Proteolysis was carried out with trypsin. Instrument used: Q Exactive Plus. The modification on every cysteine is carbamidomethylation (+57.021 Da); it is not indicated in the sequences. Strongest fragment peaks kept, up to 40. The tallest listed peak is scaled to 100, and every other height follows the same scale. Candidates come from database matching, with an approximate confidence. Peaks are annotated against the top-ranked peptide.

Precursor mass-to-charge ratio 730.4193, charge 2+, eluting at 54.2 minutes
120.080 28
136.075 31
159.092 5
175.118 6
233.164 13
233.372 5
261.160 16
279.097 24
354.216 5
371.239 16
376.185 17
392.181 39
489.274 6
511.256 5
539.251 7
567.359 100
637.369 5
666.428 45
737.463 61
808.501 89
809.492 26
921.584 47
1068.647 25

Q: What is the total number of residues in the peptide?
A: 13 residues.

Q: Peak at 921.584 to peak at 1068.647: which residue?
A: A difference of 147.063 is observed; it matches phenylalanine (F), residue mass 147.068.

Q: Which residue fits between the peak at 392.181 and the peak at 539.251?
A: The gap equals 147.070 and corresponds to phenylalanine (F), which has a residue mass of 147.068.

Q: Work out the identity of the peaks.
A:
y1	175.12
y3	371.24
y5	567.36
y6	666.43
y7	737.46
y8	808.50
y9	921.58
y10	1068.65
b2	279.10
b3	392.18
b4	539.25
y3-NH3	354.22
a4	511.26
int LF-CO	233.16
int LF	261.16
int DLF	376.19
immonium F	120.08
immonium Y	136.08

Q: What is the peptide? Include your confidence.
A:
  YDLFLAAVPVPVR (prob. 99%)

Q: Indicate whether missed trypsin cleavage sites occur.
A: Count: 0.

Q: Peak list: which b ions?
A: b2, b3 and b4.

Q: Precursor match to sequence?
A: Calculated m/z: 730.4190; error: +0.4 ppm.